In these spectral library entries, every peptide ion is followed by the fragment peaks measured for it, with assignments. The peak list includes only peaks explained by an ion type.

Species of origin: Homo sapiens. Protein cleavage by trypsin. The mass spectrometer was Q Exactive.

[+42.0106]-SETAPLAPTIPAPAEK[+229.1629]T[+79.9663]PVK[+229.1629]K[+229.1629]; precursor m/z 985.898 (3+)
(141.102 6) internal-AP-CO
(169.097 12) internal-AP
(171.113 6) internal-PT-CO
(181.097 20) internal-PT-H2O
(183.149 29) internal-PL-CO
(199.108 14) internal-PT
(211.144 35) internal-PL
(230.170 31) tag ion
(241.082 21) b2-H2O+
(252.134 7) internal-TAP-H2O
(259.092 8) b2+
(270.145 8) internal-TAP
(282.181 33) internal-APL
(294.181 10) internal-PTI-H2O
(298.139 2) internal-PAE
(312.191 4) internal-PTI
(332.145 4) a3+
(337.187 2) internal-PAPA
(342.129 100) b3-H2O+
(353.218 2) internal-APLA
(360.140 17) b3+
(376.275 9) y1+
(379.234 2) internal-PLAP
(383.229 2) internal-TAPL
(409.245 3) internal-PTIP
(413.166 50) b4-H2O+
(431.177 13) b4+
(465.331 9) y4++
(480.281 4) internal-PLAPT
(528.230 4) b5+
(554.386 2) internal-PVK[+229.1629]
(655.393 2) internal-PAEK[+229.1629]
(685.479 4) y6-H3PO4++
(733.532 10) y2+
(749.999 3) y7-H3PO4++
(823.485 4) internal-PAPAEK[+229.1629]
(834.044 25) y9-H3PO4++
(869.562 3) y10-H3PO4++
(918.088 36) y11-H3PO4++
(929.653 36) y4+
(967.076 4) y11++
(974.632 3) y12-H3PO4++
(1012.690 7) y5-H3PO4+
(1073.682 5) y14-H3PO4++
(1074.181 10) y14-H3PO4++ isotope
(1369.952 2) y6-H3PO4+
(1667.081 4) y9-H3PO4+
(1835.164 3) y11-H3PO4+
Est. probability: 99%

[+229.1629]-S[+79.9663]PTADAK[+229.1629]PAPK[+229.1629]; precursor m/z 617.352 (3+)
(230.170 100) tag ion
(237.168 2) y2++
(369.173 3) a1+
(376.275 14) y1+
(385.170 3) internal-PTAD
(397.168 15) b1+
(455.317 3) y2-H2O+
(473.328 77) y2+
(499.840 2) y5++
(526.354 3) y3-H2O+
(535.360 17) y6++
(544.326 2) internal-DAK[+229.1629]
(544.364 6) y3+
(577.257 2) b3-H2O+
(584.692 3) precursor-H3PO4+++
(585.029 4) precursor-H3PO4+++ isotope
(592.872 4) y7++
(597.389 3) internal-AK[+229.1629]PA
(615.366 2) internal-ADAK[+229.1629]
(628.393 2) y8++
(641.417 42) y4+
(678.912 2) y9++
(683.354 6) b5-H3PO4+
(727.442 8) y10++
(781.331 2) b5+
(813.466 7) internal-PTADAK[+229.1629]
(998.673 2) y5+
Est. probability: 99%

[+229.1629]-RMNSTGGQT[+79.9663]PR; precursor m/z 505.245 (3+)
(112.087 24) imm(R-NH3)
(158.092 27) y1-NH3+
(175.119 100) y1+
(193.639 6) b1++
(230.170 40) tag ion
(254.161 11) y2-H2O+
(255.144 27) y2-NH3+
(272.171 91) y2+
(359.695 6) b4++
(438.731 11) b6++
(458.238 5) b7-H2O++
(467.243 19) b7++
(500.285 12) b2-NH3+
(522.753 6) b8-NH3++
(531.270 13) b8++
(572.789 12) b9-H3PO4++
(597.310 12) y6-H3PO4+
(614.327 19) b3-NH3+
(701.359 17) b4-NH3+
(819.435 6) b5+
(933.476 9) b7+
Est. probability: 99%